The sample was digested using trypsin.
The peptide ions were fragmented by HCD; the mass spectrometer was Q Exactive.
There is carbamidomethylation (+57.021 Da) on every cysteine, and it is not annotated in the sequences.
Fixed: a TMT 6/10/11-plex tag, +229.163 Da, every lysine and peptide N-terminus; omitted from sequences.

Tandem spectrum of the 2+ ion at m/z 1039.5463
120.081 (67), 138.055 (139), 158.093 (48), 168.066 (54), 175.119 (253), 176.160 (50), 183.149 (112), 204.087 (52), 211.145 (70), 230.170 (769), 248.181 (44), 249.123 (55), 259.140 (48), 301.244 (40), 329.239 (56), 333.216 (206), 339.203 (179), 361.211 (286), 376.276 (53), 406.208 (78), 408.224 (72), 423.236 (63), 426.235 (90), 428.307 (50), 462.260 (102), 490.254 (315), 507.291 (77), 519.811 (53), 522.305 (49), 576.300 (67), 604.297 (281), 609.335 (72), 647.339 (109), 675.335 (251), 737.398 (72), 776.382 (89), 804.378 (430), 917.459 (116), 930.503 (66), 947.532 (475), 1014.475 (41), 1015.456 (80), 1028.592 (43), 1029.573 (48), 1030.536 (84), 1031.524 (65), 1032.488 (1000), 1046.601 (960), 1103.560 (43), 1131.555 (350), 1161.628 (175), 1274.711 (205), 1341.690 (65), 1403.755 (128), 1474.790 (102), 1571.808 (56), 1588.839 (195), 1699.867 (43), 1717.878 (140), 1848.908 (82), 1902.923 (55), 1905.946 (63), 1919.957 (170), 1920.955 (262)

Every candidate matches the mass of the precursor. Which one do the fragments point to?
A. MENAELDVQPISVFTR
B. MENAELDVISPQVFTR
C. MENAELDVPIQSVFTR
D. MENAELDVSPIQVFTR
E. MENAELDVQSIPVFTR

Pick C, MENAELDVPIQSVFTR.

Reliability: 99%
Matched peaks:
120.081	imm. F
158.093	y(1)-NH3
175.119	y(1)
183.149	int PI-CO
211.145	int PI
230.170	cleaved tag
249.123	int FT
259.140	y(2)-NH3
333.216	a(1)
339.203	int PIQ
361.211	b(1)
406.208	y(3)-NH3
423.236	y(3)
426.235	int PIQS
462.260	a(2)
490.254	b(2)
522.305	y(4)
576.300	a(3)
604.297	b(3)
609.335	y(5)
647.339	a(4)
675.335	b(4)
737.398	y(6)
776.382	a(5)
804.378	b(5)
917.459	b(6)
930.503	y(8)-NH3
947.532	y(8)
1014.475	b(7)-H2O
1015.456	b(7)-NH3
1028.592	y(9)-H2O
1029.573	y(9)-NH3
1030.536	parent-H2O 2+
1032.488	b(7)
1046.601	y(9)
1103.560	a(8)
1131.555	b(8)
1161.628	y(10)
1274.711	y(11)
1341.690	b(10)
1403.755	y(12)
1474.790	y(13)
1571.808	y(14)-NH3
1588.839	y(14)
1699.867	y(15)-H2O
1717.878	y(15)